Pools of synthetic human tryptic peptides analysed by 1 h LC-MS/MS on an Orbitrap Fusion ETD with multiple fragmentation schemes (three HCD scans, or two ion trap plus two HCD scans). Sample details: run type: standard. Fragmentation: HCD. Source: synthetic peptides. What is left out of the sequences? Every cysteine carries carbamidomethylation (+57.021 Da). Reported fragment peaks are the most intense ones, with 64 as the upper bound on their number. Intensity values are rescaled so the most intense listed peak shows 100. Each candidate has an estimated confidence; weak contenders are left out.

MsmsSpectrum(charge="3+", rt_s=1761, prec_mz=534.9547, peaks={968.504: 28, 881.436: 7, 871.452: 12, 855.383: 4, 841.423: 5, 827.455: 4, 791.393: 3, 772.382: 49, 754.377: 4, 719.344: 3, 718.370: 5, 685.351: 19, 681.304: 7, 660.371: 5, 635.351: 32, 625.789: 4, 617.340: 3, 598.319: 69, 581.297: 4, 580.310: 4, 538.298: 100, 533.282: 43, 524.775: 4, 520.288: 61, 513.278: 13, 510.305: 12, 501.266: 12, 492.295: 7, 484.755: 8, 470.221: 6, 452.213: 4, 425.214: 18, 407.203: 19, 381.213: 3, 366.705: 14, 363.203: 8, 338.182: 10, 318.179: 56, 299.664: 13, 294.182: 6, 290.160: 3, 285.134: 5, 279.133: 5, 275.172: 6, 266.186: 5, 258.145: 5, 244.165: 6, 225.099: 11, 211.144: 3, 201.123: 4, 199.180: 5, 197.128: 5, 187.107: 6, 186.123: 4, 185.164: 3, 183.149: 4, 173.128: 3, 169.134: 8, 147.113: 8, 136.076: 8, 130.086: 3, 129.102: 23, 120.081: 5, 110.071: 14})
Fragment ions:
147.113: y(1) +K
275.172: y(2) +Q
501.266: y(4) +PE
598.319: y(5) +P
299.664: y(5) 2+
685.351: y(6) +S
772.382: y(7) +S
871.452: y(8) +V
968.504: y(9) +P
484.755: y(9) 2+
533.282: y(10) 2+ +P
225.099: b(2) +HS
338.182: b(3) +L
425.214: b(4) +S
538.298: b(5) +I
635.351: b(6) +P
318.179: b(6) 2+
366.705: b(7) 2+ +P
129.102: y(1)-H2O
130.086: y(1)-NH3
258.145: y(2)-NH3
580.310: y(5)-H2O
581.297: y(5)-NH3
754.377: y(7)-H2O
407.203: b(4)-H2O
520.288: b(5)-H2O
617.340: b(6)-H2O
510.305: a(5)
169.134: int(PV-CO)
173.128: int(SL-CO)
183.149: int(IP-CO)
187.107: int(VS)
197.128: int(PV)
201.123: int(SL)
211.144: int(IP)
294.182: int(PPV)
381.213: int(PPVS)
452.213: int(PPEQ)
110.071: Imm-H
ID: HSLSIPPVSSPPEQK
Chance of being right: 0.99
Molecular formula: C71H115N19O23
Calculated monoisotopic mass: 1601.8413 Da
Share of listed intensity explained: 84%
Bond coverage: 12 of 14
Residues whose order the peaks leave open: H1-S2, P12-E13